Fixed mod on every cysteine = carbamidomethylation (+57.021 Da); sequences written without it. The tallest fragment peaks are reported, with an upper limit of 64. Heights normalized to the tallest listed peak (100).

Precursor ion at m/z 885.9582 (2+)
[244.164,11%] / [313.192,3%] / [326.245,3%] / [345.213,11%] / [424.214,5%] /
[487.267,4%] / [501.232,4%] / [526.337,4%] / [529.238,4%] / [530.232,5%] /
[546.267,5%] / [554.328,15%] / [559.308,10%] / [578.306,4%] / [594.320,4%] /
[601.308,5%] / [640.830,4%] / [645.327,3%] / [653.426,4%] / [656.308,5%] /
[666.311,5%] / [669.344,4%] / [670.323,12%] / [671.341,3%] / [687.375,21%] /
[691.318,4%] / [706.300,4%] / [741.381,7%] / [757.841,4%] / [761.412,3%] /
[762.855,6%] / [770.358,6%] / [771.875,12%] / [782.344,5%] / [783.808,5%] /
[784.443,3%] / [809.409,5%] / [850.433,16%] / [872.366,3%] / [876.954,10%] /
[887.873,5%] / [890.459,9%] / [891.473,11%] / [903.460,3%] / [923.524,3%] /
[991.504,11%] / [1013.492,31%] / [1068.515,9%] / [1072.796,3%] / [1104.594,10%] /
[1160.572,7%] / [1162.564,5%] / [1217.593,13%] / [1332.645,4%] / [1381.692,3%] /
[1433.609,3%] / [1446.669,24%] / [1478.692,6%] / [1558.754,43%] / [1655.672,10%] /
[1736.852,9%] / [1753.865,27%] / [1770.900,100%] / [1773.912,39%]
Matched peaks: 244.164 [y2+] | 326.245 [b3+] | 345.213 [y3+] | 526.337 [a5+] | 554.328 [b5+] | 559.308 [y5+] | 594.320 [b6-NH3+] | 666.311 [y11++] | 669.344 [y6-H2O+] | 687.375 [y6+] | 741.381 [b7-NH3+] | 850.433 [y7+] | 876.954 [precursor-H2O++] | 903.460 [b8-H2O+] | 1013.492 [y8+] | 1160.572 [y9+] | 1217.593 [y10+] | 1558.754 [y13+] | 1770.900 [precursor+]
First choice: LVLNNGFYYQDVTPK [99%]
Modified residues: none; Elemental formula: C83H123N19O24; Precursor error: +1.7 ppm; Explained intensity: 50%; Neutral mass: 1769.902 Da; Residues whose order the peaks leave open: L1-V2, D11-V12, P14-K15

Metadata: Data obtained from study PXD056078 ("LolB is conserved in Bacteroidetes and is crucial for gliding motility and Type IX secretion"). Sampled organism(s): Flavobacterium johnsoniae. The proteins underwent trypsin digestion. The experiment used timsTOF Pro as its mass spectrometer.